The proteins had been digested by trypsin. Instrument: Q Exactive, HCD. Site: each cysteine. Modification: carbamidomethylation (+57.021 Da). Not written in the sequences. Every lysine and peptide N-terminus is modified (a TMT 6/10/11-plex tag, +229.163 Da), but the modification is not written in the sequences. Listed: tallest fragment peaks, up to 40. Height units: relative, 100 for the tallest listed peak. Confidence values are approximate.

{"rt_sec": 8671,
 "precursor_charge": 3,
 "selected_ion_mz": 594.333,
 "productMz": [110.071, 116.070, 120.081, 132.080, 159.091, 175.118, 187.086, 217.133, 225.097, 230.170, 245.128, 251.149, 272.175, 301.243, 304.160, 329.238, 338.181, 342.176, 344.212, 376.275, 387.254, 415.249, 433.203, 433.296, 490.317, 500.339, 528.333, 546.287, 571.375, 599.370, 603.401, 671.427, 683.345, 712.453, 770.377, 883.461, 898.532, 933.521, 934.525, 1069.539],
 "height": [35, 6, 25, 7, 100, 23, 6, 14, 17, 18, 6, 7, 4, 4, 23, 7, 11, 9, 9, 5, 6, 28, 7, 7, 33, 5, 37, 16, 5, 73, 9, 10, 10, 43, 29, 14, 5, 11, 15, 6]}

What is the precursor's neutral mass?
Take the m/z, subtract 1.00728, multiply what remains by 3, and you get 1779.977 Da.

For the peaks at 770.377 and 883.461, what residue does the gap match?
The distance between the peaks is 113.084, which fits the residue mass of leucine or isoleucine (L/I), 113.084.

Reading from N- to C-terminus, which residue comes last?
Arginine, R.

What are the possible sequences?
NALALWLSHLEER
Confidence: almost certain, 99%

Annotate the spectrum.
y1 (175.118), y2 (304.160), y3 (433.203), y4 (546.287), y5 (683.345), y5++ (342.176), y6 (770.377), y7 (883.461), y8 (1069.539), b1 (344.212), b2 (415.249), b3 (528.333), b4 (599.370), b5 (712.453), b6 (898.532), a2 (387.254), a3 (500.339), a4 (571.375), int SH (225.097), int HL (251.149), int LSH (338.181), immonium H (110.071), immonium W (159.091), cleaved tag (230.170)
Apparently also in the isolation window: VLGTAFDPFLGGK, charge 3, m/z 594.02; its peaks: y1 (376.275), y2 (433.296), y3 (490.317), y4 (603.401), b5 (671.427), b7 (933.521)